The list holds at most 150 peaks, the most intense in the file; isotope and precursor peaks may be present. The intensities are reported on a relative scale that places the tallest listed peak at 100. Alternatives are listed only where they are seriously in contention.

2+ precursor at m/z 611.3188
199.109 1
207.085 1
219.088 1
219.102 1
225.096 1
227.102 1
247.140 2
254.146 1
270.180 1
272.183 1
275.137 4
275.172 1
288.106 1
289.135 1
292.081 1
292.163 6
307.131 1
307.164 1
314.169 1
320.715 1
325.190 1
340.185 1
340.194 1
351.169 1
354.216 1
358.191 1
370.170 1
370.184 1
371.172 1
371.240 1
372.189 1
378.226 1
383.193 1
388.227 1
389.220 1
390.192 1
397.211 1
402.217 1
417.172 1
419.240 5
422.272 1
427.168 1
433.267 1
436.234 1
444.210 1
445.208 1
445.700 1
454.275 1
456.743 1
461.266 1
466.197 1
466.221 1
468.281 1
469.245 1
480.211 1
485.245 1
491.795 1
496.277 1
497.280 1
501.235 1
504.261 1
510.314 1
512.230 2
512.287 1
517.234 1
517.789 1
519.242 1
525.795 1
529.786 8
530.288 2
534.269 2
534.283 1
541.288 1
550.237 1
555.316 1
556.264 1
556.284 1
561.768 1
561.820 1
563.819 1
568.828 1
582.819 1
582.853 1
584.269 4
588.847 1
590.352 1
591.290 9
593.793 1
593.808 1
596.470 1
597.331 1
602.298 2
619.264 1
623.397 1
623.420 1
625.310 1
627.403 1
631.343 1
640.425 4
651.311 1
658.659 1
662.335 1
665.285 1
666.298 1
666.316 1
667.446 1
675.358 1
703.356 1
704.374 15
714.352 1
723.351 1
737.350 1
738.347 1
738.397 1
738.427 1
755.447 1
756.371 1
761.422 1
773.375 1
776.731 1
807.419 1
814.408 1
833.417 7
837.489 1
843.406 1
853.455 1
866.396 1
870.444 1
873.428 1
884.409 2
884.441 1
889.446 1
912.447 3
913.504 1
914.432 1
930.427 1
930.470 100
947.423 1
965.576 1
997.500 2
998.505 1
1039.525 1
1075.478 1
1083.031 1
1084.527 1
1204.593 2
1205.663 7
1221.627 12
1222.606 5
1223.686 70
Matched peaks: [(227.10, "internal PE"), (275.14, "b2-NH3"), (289.14, "y2-NH3"), (292.16, "b2"), (340.19, "internal PEL"), (372.19, "b3-NH3"), (389.22, "b3"), (402.22, "y3-NH3"), (419.24, "y3"), (468.28, "internal KPEL"), (501.24, "b4-NH3"), (512.23, "internal PELGD"), (529.79, "y9++"), (530.29, "y9++ isotope"), (534.27, "y4"), (591.29, "y5"), (631.34, "b5"), (704.37, "y6"), (833.42, "y7"), (930.47, "y8"), (1221.63, "precursor")]
What it could be:
  YKPELGDLMR | 0.99
Monoisotopic mass: 1220.6223 Da; Mass error: +0.6 ppm; Explained intensity: 53%; Bond coverage: 7 of 9; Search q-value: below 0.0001; Protein: Aminopeptidase N (pepN, P37893); Residues: 829-838; Observed mass: 1220.623 Da; Order not fixed by the main ion series: L8-R10

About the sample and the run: Taxonomy: Caulobacter vibrioides NA1000. Experimental condition: strain: NA1000; material: whole cells. Proteolysis: trypsin. The instrument was timsTOF Pro.